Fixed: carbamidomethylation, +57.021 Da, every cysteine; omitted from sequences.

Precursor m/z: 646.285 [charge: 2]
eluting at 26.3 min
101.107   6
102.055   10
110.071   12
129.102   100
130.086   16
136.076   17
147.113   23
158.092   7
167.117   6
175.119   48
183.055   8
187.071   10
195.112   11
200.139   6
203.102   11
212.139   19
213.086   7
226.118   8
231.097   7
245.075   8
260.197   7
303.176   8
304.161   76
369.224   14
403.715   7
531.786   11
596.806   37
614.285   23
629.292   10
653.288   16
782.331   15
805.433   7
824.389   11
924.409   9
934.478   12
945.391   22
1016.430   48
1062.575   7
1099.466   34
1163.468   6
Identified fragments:
101.107	a1
102.055	immonium E
136.076	immonium Y
158.092	y1-17
175.119	y1
212.139	b2-64
304.161	y2
614.285	parent-64^2+
653.288	y5
782.331	y6
924.409	b8-64
945.391	y7
1016.430	y8
1099.466	y9-64
1163.468	y9
Peptide: KM(ox)AYEYADER
Match confidence: almost certain
Modifications: oxidation on M2
Intensity explained: 49%
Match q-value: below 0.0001
Source protein: Small ribosomal subunit protein uS14m (MRPS14, O60783)
Residues: 42-51
Species: Homo sapiens
Order not shown by the fragments: Y6-D8

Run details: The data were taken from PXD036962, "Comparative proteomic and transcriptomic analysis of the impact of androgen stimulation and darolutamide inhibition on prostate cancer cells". The analysed material came from Homo sapiens. The sample: strain: VCaP; material: prostate cancer cell line. The peptides come from proteins digested with trypsin. MS/MS on Q Exactive Plus, fragmentation by HCD.